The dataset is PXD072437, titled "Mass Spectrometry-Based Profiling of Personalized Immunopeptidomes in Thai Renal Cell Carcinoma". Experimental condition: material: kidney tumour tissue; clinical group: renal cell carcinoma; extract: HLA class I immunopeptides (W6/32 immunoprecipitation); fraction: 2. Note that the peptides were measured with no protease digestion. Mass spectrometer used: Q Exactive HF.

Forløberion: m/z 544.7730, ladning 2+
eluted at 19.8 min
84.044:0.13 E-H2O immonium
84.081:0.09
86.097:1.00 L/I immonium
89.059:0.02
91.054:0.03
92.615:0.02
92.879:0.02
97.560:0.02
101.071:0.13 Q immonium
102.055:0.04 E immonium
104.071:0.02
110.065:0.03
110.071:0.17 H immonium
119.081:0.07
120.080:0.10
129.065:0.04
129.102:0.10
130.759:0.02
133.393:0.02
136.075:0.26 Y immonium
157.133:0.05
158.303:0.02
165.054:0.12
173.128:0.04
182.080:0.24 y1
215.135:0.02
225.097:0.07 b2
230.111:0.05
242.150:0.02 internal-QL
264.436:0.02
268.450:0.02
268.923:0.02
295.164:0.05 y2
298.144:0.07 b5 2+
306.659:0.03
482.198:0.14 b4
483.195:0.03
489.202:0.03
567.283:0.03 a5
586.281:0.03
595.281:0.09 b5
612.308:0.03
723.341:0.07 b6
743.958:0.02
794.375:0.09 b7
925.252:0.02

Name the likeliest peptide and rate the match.
HSEQLQALY
ID confidence: 99%

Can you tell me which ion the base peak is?
The identity of the m/z 86.097 peak is L/I immonium: the immonium ion of leucine or isoleucine.

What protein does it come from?
Thioredoxin domain-containing protein 11 (TXNDC11, Q6PKC3), residues 882 to 890.

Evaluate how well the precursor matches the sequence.
Computed m/z 544.7722, giving +1.5 ppm error.